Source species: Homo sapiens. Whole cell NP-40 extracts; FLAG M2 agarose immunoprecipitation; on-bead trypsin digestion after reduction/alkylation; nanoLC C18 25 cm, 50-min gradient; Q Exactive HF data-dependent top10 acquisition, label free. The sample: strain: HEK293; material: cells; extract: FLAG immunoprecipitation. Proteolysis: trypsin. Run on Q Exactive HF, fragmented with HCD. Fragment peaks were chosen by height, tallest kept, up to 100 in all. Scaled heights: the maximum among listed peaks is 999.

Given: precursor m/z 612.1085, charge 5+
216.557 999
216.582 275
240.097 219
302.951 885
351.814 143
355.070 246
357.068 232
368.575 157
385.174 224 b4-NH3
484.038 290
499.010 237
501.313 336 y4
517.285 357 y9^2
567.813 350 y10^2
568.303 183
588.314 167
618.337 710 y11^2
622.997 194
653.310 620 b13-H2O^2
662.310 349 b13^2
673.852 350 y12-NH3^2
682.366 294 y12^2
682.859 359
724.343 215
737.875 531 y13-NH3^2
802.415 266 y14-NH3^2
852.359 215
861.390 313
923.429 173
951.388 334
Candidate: QTTAAELDSHTPALEQQTTSSEKTPTKR 60%